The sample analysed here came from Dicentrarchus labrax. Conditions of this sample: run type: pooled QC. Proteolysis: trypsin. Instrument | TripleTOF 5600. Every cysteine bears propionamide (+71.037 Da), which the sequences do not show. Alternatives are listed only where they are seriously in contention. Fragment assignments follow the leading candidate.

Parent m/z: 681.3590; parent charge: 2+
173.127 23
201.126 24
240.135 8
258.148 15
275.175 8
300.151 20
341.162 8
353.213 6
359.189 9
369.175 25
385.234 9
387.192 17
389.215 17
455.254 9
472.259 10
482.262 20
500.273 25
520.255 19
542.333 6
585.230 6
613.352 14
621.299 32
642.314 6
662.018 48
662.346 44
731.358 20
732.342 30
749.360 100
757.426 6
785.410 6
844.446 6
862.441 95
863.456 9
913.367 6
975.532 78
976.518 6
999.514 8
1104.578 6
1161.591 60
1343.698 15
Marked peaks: y3+ +GAK (275.175), y4+ +N (389.215), y5+ +M (520.255), y6+ +T (621.299), y7+ +Q (749.360), y8+ +I (862.441), y9+ +L (975.532), y10+ +E (1104.578), y11+ +G (1161.591), b2+ +SL (201.126), b3+ +G (258.148), b4+ +E (387.192), b5+ +L (500.273), b6+ +I (613.352), y7-H2O+ (731.358), y7-NH3+ (732.342), y8-H2O+ (844.446), b3-H2O+ (240.135), b4-H2O+ (369.175), b5-H2O+ (482.262), a2+ (173.127)
Top candidate: SLGELIQTMNGAK (confidence 0.99)
Bond coverage: 9 of 12 | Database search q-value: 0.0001 | Taxon: Dicentrarchus labrax | Observed mass: 1360.703 Da